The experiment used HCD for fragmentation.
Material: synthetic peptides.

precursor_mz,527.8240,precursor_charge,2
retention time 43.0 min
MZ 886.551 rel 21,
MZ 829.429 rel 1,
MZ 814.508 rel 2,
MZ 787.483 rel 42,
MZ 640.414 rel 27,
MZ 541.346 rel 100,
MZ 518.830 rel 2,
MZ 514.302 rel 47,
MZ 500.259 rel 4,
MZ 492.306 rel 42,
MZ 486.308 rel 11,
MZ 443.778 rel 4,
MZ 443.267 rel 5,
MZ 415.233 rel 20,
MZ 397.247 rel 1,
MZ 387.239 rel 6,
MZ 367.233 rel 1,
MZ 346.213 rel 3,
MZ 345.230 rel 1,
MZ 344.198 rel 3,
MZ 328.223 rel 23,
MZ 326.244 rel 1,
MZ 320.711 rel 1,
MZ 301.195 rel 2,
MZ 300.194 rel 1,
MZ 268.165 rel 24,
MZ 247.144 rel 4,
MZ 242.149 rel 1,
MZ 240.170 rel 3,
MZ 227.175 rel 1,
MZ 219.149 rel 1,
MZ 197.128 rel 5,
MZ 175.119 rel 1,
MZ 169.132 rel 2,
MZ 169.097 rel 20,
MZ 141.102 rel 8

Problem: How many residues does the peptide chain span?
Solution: Length: 10 residues.

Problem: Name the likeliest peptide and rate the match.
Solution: {"APVFVPVGLR": "99%"}

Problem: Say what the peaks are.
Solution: a2 at 141.10, b2 at 169.10, PV-CO internal at 169.13, y1 at 175.12, PV internal at 197.13, VF-CO internal at 219.15, a3 at 240.17, VF internal at 247.14, b3 at 268.17, y6²⁺ at 320.71, PVF internal at 344.20, VFV internal at 346.21, PVGL internal at 367.23, a4 at 387.24, b4 at 415.23, PVFV internal at 443.27, y8²⁺ at 443.78, a5 at 486.31, y9²⁺ at 492.31, b5 at 514.30, y5 at 541.35, y6 at 640.41, y7 at 787.48, y8 at 886.55

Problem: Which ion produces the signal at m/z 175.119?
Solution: The peak at m/z 175.119 is y1: the last residue (R), charge 1+.

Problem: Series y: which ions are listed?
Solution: y1, y5, y6, y7, y8 and y9.

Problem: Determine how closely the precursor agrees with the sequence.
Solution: Referenced to the computed m/z of 527.8240, the error is -0.1 ppm.

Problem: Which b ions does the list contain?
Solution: b2, b3, b4 and b5.